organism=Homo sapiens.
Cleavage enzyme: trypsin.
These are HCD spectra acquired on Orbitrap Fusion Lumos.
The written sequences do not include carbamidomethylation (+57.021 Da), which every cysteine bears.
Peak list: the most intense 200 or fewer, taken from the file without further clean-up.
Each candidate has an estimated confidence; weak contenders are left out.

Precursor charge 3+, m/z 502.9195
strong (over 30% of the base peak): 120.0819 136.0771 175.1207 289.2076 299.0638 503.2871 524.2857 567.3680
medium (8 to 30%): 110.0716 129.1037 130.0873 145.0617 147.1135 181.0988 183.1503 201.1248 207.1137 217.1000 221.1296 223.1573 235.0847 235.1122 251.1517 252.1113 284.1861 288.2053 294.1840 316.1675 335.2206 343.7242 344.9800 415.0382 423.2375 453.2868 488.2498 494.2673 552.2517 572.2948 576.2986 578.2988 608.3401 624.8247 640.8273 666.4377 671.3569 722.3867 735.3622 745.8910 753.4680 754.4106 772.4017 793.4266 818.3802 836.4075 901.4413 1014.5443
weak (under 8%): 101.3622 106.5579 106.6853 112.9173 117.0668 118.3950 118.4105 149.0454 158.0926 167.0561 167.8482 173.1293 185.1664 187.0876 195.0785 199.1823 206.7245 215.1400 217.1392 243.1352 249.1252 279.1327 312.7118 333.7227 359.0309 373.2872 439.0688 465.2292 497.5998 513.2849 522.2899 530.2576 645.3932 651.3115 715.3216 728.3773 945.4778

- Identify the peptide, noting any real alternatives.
  GSNPHLQ(deam)TFTFTR, probability 99%

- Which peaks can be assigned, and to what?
  110.0716 -> imm. H, 117.0668 -> a2, 120.0819 -> imm. F, 145.0617 -> b2, 158.0926 -> y1-NH3, 175.1207 -> y1, 423.2375 -> y3, 524.2857 -> y4, 576.2986 -> y9 2+, 578.2988 -> internal PHLQ(deam)T, 624.8247 -> y10 2+, 671.3569 -> y5, 772.4017 -> y6, 818.3802 -> b8-H2O, 901.4413 -> y7

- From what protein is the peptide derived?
  Extended synaptotagmin-1 (ESYT1, Q9BSJ8), residues 171 to 183.